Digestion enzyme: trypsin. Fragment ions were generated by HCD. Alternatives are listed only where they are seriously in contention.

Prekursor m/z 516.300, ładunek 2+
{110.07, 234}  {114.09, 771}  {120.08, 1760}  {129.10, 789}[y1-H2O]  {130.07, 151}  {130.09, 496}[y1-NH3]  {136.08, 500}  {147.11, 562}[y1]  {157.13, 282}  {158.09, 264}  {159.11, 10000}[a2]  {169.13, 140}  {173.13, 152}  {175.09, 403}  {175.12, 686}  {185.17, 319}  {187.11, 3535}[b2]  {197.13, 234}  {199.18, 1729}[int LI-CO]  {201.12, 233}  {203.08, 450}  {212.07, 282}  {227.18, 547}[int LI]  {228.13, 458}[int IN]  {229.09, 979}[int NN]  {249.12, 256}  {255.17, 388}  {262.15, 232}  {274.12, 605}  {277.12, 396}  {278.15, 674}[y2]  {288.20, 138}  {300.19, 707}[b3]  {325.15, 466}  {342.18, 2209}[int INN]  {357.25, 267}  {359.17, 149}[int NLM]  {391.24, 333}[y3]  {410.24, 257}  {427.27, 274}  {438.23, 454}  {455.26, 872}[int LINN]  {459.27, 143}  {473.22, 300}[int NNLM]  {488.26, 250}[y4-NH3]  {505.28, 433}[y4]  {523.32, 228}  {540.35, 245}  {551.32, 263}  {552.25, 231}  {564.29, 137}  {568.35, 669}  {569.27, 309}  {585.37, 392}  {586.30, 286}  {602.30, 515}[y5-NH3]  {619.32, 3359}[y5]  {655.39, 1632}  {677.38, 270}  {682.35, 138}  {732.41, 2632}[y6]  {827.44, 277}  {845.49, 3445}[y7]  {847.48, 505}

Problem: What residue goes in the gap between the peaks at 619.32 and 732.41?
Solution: It works out to 113.09, which fits leucine or isoleucine (L/I) (residue mass 113.08).

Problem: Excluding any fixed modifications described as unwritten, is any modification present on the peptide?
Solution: No, none to report.

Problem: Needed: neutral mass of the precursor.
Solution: 1030.585 Da [(m/z − 1.00728) × 2].

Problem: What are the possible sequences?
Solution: {"SVLINNLMK": "very high, 99%"}

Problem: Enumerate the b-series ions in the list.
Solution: b2 and b3.

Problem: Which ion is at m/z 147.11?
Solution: That peak, m/z 147.11, is y1: the last residue (K), charge 1+.

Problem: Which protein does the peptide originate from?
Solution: SERTA domain-containing protein 4 (SERTAD4, Q9NUC0), residues 129 to 137.